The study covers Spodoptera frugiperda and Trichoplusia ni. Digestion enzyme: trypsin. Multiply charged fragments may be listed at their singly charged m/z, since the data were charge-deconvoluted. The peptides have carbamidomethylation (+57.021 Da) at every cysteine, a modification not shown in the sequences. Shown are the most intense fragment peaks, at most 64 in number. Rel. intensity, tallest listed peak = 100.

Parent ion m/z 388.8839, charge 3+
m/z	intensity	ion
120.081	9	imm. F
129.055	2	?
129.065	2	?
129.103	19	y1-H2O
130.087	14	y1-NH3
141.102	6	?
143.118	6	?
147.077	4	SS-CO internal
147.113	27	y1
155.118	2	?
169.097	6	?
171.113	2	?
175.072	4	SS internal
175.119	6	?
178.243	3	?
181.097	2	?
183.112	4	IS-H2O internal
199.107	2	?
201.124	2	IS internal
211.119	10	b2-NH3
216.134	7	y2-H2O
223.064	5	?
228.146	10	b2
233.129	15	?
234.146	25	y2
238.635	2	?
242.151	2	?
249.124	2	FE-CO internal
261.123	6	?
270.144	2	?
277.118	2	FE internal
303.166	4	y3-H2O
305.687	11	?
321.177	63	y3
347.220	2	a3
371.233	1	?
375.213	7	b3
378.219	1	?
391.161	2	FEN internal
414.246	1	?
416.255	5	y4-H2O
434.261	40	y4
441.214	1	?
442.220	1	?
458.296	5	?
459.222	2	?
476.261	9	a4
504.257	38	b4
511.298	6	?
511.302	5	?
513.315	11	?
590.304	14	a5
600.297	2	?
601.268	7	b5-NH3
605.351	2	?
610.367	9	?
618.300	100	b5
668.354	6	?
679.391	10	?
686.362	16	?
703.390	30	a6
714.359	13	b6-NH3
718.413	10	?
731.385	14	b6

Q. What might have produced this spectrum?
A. ARFENIISSK
Assignment confidence: 0.99

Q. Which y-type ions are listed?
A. y1, y2, y3 and y4.